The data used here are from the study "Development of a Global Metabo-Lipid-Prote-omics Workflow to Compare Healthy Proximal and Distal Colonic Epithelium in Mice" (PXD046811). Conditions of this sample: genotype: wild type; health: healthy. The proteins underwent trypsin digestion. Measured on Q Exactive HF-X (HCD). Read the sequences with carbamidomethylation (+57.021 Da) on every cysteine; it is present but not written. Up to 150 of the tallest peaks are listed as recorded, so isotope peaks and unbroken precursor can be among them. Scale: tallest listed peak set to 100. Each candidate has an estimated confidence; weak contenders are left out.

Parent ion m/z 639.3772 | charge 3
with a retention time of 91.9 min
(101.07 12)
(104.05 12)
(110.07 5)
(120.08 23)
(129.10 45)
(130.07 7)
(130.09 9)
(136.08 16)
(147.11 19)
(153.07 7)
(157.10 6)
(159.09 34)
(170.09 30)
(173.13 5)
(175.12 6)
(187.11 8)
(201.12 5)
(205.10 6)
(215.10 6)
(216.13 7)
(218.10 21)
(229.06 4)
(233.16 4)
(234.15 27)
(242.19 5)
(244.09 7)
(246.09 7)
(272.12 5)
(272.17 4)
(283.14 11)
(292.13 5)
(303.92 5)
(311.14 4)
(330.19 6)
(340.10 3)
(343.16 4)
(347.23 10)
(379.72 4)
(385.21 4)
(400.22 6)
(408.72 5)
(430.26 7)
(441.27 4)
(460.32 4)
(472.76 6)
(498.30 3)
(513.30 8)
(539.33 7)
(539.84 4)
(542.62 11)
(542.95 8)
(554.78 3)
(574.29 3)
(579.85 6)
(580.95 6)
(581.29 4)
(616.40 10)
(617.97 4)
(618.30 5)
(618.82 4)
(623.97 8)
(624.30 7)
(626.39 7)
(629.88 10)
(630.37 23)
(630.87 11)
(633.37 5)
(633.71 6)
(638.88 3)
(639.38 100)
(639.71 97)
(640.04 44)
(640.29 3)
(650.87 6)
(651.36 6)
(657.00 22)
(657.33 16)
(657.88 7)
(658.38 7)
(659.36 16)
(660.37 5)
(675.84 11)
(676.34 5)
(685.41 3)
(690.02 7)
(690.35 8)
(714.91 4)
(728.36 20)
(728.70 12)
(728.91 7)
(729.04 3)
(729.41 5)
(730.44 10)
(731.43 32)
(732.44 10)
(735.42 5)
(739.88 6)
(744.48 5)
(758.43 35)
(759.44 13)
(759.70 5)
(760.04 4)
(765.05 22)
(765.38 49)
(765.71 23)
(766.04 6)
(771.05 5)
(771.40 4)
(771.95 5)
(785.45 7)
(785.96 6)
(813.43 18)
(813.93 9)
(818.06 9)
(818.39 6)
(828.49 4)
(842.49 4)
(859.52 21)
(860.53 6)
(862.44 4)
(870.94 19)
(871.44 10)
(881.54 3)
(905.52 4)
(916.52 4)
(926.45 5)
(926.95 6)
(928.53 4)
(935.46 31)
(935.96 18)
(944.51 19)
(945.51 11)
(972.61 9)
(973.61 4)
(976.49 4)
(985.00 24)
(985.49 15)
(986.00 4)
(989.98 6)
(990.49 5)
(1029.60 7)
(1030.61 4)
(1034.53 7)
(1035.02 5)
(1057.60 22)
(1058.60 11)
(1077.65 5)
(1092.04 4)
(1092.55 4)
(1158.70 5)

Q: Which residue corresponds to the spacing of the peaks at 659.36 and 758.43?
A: The match is valine (V): gap 99.07, residue mass 99.07.

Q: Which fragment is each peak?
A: parent^3+ (639.38); parent^3+ M+1 (639.71); y1-H2O (129.10); parent^3+ M+2 (640.04); b7 (758.43); W immonium (159.09); y7 (731.43); y2 (234.15); F immonium (120.08); b9 (1057.60); y8 (859.52); y1 (147.11); b8 (944.51); b6 (659.36); b7 M+1 (759.44); Q immonium (101.07); b9 M+1 (1058.60); b8 M+1 (945.51); y3 (347.23); y6 (616.40); a7 (730.44); y7 M+1 (732.44); y1-NH3 (130.09); y9 (972.61); b14^2+ (785.45); b13^2+ (728.91); y8^2+ (430.26); a9 (1029.60); y2-H2O (216.13); y10^2+ (579.85); y8 M+1 (860.53); parent-H2O^3+ M+1 (633.71); b11^2+ (650.87); b8^2+ (472.76); b14^2+ M+1 (785.96); b6^2+ (330.19); internal KN[Deamidated]GV (400.22); parent-H2O^3+ (633.37); b6 M+1 (660.37); b13^2+ M+1 (729.41); internal N[Deamidated]GV (272.12); y10 (1158.70); internal N[Deamidated]GVI (385.21); a8 (916.52); b7^2+ (379.72); y9 M+1 (973.61); a9 M+1 (1030.61); y4 (460.32)

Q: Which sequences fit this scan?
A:
1. GRLGFQVWLKN[Deamidated]GVILSK (99%)

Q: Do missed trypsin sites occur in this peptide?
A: n = 2; after R2 and K10.

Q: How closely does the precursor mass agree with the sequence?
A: Calc. m/z 639.3754, error +2.8 ppm.